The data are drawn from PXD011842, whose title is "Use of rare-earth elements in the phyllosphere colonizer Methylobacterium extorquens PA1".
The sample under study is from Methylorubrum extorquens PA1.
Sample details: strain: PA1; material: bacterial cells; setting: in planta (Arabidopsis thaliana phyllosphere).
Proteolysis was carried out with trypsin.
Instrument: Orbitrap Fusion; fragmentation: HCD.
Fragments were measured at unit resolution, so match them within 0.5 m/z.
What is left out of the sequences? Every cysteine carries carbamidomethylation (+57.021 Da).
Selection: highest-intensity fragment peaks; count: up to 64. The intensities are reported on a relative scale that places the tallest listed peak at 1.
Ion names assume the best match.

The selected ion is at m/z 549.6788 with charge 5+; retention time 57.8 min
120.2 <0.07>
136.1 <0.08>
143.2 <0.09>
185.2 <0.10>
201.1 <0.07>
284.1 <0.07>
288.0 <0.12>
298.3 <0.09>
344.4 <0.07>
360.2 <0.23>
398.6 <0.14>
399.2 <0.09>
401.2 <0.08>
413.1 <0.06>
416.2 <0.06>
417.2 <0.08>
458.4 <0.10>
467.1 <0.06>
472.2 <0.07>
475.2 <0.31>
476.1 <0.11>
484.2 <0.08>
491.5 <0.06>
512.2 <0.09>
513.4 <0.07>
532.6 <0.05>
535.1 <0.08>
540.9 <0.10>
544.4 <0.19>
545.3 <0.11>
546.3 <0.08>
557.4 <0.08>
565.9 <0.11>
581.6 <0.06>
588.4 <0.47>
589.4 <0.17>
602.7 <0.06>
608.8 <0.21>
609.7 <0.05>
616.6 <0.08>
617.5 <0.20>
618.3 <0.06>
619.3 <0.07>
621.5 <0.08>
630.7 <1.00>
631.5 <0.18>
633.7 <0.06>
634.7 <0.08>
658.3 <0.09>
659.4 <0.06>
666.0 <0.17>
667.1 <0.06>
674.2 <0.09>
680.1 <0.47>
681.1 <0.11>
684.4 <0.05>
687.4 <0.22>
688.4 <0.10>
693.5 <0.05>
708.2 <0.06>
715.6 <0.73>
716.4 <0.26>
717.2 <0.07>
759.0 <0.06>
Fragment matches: 360.2 y3, 475.2 y4, 588.4 y5, 687.4 y6, 544.4 y10++, 608.8 y11++, 658.3 y12++, 565.9 b10++, 630.7 b11++, 680.1 b12++, 715.6 b13++, 120.2 imm(F), 136.1 imm(Y), 476.1 y4 isotope, 589.4 y5 isotope, 688.4 y6 isotope
Proposed sequence: YDSVHGRFPAEVAVEGDDIVIN[Deamidated]GKR (0.98)
PTMs: deamidation on N22; Calculated monoisotopic mass: 2743.3566 Da; Bond coverage: 10 of 24; Order not shown by the fragments: Y1-A10, G16-I19, G23-R25